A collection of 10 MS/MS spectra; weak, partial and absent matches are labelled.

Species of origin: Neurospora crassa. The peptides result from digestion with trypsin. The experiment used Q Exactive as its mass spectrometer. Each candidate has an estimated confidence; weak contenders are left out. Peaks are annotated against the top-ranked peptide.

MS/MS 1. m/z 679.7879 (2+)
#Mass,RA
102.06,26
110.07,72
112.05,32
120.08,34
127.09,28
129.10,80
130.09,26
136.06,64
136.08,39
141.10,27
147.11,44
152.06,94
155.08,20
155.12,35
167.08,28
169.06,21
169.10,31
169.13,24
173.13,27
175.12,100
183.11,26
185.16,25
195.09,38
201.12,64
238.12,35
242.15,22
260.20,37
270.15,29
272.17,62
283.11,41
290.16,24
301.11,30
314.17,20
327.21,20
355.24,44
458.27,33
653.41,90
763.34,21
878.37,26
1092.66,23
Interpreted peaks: 147.11 y1 +K | 260.20 y2 +L | 763.34 y7 | 878.37 y8 +D | 201.12 b2 +SL | 129.10 y1-H2O | 130.09 y1-NH3 | 183.11 b2-H2O | 270.15 b3-H3PO4 | 173.13 a2
Peptide: SLS(ph)LDSADDDLK (prob. 85%); S(ph)LSLDSADDDLK (prob. 10%)
Positional isomers that this scan does not fully resolve.
Modifications: phosphorylation on S3
Theoretical neutral mass: 1357.5650 Da

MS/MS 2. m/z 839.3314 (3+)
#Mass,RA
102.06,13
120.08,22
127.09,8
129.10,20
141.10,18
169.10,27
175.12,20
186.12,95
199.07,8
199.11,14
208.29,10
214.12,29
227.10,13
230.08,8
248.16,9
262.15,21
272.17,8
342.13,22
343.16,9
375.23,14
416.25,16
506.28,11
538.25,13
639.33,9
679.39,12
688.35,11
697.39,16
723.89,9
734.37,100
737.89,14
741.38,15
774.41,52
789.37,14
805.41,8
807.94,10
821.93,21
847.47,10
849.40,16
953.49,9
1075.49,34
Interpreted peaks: 175.12 y1 +R | 262.15 y2 +S | 375.23 y3 +L | 506.28 y4 +M | 734.37 y6 +PM | 849.40 y7 +D | 1075.49 y9 +PE | 538.25 y9^2 | 214.12 b2 +NV | 343.16 b3 +E | 186.12 a2 | 199.11 internal EP-CO | 227.10 internal EP | 230.08 internal DN | 342.13 internal PED | 102.06 immonium E
Peptide: NVEEDNESDLS(ph)EPEDPMMLSR (prob. 70%); NVEEDNES(ph)DLSEPEDPMMLSR (prob. 20%)
Positional isomers that this scan does not fully resolve.

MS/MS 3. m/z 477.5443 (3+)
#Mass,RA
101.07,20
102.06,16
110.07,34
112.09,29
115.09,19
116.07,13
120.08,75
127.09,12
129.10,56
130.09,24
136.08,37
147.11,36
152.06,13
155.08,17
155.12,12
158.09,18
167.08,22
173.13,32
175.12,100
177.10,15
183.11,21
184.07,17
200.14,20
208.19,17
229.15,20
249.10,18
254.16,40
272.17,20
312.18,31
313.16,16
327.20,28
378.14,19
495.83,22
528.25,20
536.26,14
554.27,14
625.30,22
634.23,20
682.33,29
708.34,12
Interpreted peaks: 175.12 y1 +R | 312.18 y2 +H | 528.25 y4 +SE | 625.30 y5 +P | 313.16 y5^2 | 682.33 y6 +G | 254.16 b2 +RP | 158.09 y1-NH3 | 554.27 b6-H3PO4 | 634.23 b6-H2O | 708.34 b8-H3PO4 | 102.06 immonium E | 110.07 immonium H | 112.09 immonium R-NH3
Peptide: RPS(ph)SGSPGPSEHR (prob. 35%); RPSS(ph)GSPGPSEHR (prob. 30%); RPSSGS(ph)PGPSEHR (prob. 30%)
Positional isomers that this scan does not fully resolve.

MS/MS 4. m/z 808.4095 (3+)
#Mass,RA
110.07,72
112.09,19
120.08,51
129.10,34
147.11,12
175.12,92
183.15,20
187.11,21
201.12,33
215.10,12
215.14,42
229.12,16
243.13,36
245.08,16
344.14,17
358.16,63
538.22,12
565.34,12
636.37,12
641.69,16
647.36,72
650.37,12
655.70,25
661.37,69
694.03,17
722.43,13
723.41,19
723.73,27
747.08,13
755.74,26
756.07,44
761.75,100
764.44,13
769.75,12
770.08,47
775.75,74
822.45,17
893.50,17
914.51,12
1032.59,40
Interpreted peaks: 175.12 y1 +R | 694.03 y18^3 | 229.12 b2 +DI | 344.14 b3 +D | 538.22 b5 +HG | 764.44 y7-H3PO4 | 201.12 a2 | 775.75 prec-H3PO4^3 | 110.07 immonium H | 112.09 immonium R-NH3
Peptide: DIDHGMISVRPPSRPAS(ph)PVRR (prob. 60%); DIDHGMISVRPPS(ph)RPASPVRR (prob. 20%); DIDHGMIS(ph)VRPPSRPASPVRR (prob. 10%)
Positional isomers that this scan does not fully resolve.

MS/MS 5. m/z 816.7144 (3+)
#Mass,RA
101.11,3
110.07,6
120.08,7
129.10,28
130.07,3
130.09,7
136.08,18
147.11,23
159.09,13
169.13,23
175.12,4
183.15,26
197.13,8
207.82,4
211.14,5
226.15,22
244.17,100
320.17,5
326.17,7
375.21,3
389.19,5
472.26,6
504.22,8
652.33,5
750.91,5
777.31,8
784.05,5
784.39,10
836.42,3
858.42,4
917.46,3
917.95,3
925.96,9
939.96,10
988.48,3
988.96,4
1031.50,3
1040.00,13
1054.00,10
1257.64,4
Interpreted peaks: 147.11 y1 +K | 244.17 y2 +P | 375.21 y3 +M | 472.26 y4 +P | 320.17 b2 +RY | 129.10 y1-H2O | 130.09 y1-NH3 | 226.15 y2-H2O | 836.42 y15-NH3^2 | 389.19 b3-H3PO4 | 504.22 b4-H3PO4 | 777.31 b7-H3PO4 | 858.42 b16-H3PO4^2 | 939.96 b17-H3PO4^2 | 988.48 b18-H3PO4^2 | 1054.00 b19-H3PO4^2 | 784.05 prec-H3PO4^3 | 101.11 immonium K | 136.08 immonium Y | 784.39 prec-H3PO4^3 isotope
Peptide: RYS(ph)DSADIAIERPASTYPMPK (prob. 85%)
Modifications: phosphorylation on S3
Theoretical neutral mass: 2447.1192 Da

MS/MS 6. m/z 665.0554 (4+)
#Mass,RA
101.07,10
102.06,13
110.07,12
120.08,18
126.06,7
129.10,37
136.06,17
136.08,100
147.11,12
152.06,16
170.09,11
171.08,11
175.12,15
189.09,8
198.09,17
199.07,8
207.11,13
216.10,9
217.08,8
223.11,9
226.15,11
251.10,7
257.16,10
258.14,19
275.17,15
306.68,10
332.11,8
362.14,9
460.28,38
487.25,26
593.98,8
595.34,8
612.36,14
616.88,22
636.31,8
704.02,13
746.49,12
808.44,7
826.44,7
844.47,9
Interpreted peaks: 175.12 y1 +R | 612.36 y5 | 306.68 y5^2 | 460.28 y8^2 +PPL | 216.10 b2 +QS | 595.34 y5-NH3 | 808.44 y14-H3PO4^2 | 198.09 b2-H2O | 199.07 b2-NH3 | 362.14 b3-NH3 | 101.07 a1 | 332.11 internal SED | 102.06 immonium E | 136.08 immonium Y
Peptide: QSYASEDYENEVRS(ph)PPLPSRPR (prob. 55%); QSYAS(ph)EDYENEVRSPPLPSRPR (prob. 5%)
Positional isomers that this scan does not fully resolve.

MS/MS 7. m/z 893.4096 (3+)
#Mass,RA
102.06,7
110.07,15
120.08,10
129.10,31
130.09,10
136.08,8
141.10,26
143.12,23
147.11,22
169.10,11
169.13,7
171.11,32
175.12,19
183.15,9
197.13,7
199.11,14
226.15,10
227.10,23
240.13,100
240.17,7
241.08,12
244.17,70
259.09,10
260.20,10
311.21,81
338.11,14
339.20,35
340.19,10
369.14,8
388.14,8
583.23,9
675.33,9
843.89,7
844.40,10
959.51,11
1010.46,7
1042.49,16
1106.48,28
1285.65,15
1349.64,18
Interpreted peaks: 147.11 y1 +K | 259.09 b2 +(ac)-SE | 129.10 y1-H2O | 130.09 y1-NH3 | 241.08 b2-H2O | 369.14 b3-H2O | 583.23 b5-H2O | 102.06 a1
Peptide: (ac)-SEQVDLTTIPISPEGGNT(ph)NGDAAAAK (prob. 20%); (ac)-S(ph)EQVDLTTIPISPEGGNTNGDAAAAK (prob. 15%); (ac)-SEQVDLTTIPIS(ph)PEGGNTNGDAAAAK (prob. 10%)
Positional isomers that this scan does not fully resolve.

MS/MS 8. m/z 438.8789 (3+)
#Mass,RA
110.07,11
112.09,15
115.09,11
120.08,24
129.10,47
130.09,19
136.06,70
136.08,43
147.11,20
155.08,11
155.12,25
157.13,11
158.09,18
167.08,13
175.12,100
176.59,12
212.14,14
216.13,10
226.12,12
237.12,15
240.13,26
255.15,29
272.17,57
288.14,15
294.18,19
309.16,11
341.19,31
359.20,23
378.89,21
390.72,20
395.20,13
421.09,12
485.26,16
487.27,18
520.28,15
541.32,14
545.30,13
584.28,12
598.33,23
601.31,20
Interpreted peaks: 175.12 y1 +R | 272.17 y2 +P | 487.27 y4 +TN | 601.31 y5 +N | 216.13 b2 +KS | 158.09 y1-NH3 | 255.15 y2-NH3 | 584.28 y5-NH3 | 112.09 immonium R-NH3 | 120.08 immonium F
Peptide: KSS(ph)FAINTNPR (prob. 95%)
Modifications: phosphorylation on S3
Theoretical neutral mass: 1313.6129 Da

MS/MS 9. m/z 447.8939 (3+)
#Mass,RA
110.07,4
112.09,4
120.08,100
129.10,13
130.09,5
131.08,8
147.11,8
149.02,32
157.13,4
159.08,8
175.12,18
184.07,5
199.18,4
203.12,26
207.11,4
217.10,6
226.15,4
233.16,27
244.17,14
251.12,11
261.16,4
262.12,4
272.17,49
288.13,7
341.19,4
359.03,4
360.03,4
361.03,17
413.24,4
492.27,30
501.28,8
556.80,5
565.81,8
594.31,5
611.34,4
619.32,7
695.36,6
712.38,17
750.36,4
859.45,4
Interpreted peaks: 175.12 y1 +R | 272.17 y2 +P | 261.16 b2 +LF | 341.19 y3-H3PO4 | 611.34 y6-H3PO4 | 712.38 y7-H3PO4 | 413.24 y8-H3PO4^2 | 492.27 y10-H3PO4^2 | 565.81 y11-H3PO4^2 | 233.16 a2 | 131.08 internal SA-CO | 159.08 internal SA | 112.09 immonium R-NH3 | 120.08 immonium F
Peptide: LFSALTGGRS(ph)PR (prob. 98%)
Modifications: phosphorylation on S10
Theoretical neutral mass: 1340.6602 Da

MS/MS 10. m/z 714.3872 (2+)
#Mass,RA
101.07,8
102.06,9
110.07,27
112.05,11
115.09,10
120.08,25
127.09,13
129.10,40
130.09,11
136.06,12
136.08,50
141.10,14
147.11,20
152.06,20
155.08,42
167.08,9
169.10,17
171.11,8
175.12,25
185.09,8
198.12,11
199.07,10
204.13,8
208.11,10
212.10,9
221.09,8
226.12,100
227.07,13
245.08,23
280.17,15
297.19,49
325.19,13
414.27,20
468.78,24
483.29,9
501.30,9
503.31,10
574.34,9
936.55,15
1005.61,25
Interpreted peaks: 147.11 y1 +K | 414.27 y4 +PGL | 501.30 y5 +S | 155.08 b2 +GP | 226.12 b3 +A | 325.19 b4 +V | 129.10 y1-H2O | 130.09 y1-NH3 | 483.29 y5-H2O | 1005.61 y10-H3PO4 | 503.31 y10-H3PO4^2 | 208.11 b3-H2O | 127.09 a2 | 198.12 a3 | 297.19 a4
Peptide: GPAVPS(ph)PLKSPGLK (prob. 75%); GPAVPSPLKS(ph)PGLK (prob. 15%)
Positional isomers that this scan does not fully resolve.